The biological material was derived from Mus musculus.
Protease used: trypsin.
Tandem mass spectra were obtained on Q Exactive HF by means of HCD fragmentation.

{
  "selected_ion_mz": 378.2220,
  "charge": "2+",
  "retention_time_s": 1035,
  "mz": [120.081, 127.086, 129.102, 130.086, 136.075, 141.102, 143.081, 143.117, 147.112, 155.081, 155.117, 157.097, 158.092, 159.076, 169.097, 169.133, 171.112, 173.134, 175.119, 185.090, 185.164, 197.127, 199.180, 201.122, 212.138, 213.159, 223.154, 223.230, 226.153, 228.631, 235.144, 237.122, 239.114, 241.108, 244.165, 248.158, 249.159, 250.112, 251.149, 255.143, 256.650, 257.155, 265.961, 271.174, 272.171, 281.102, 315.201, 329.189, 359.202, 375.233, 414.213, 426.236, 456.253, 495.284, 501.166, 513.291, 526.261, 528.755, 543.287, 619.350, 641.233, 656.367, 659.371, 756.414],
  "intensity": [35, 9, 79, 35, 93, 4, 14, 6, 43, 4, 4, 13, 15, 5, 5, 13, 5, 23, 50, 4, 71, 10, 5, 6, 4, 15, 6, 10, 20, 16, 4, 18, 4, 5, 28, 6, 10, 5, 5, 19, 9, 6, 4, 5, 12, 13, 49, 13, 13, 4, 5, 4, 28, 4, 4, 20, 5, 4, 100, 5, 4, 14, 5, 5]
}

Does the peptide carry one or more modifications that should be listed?
Modifications to report: none.

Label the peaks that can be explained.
[(175.119, "y1+"), (272.171, "y2+"), (359.202, "y3+"), (456.253, "y4+"), (228.631, "y4++"), (543.287, "y5+"), (656.367, "y6+"), (213.159, "b2+"), (158.092, "y1-NH3+"), (255.143, "y2-NH3+"), (526.261, "y5-NH3+"), (185.164, "a2+")]

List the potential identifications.
* VISPSPR [99%]

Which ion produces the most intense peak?
The ion y5+ accounts for m/z 543.287: the last 5 residues (SPSPR), charge 1+.